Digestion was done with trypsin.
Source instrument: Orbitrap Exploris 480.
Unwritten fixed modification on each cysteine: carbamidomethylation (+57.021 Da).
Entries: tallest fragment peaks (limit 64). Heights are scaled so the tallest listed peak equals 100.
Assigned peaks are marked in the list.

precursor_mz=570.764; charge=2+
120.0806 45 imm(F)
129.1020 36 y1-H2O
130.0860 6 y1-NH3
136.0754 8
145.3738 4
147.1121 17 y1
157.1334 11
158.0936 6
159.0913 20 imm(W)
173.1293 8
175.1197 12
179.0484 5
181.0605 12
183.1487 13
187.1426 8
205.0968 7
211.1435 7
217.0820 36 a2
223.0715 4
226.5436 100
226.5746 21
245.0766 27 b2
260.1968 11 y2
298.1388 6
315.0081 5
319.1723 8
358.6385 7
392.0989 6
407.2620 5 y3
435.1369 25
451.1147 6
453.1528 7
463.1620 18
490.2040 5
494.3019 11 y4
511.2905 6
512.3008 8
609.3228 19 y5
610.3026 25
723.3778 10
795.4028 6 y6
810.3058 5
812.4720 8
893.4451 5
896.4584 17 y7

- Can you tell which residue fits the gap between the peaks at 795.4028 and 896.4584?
  With a residue mass of 101.0477, threonine (T) matches the gap of 101.0556.

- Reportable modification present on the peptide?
  No, nothing to report.

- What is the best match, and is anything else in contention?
  DETWDSFLK 0.99

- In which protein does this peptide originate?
  ABC transporter substrate-binding protein (CBS1_05495, A0ABX5QRX1), residues 160 to 168.

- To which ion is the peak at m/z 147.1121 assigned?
  You are looking at y1 at m/z 147.1121, which corresponds to the last residue (K), charge 1+.

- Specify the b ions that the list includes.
  b2.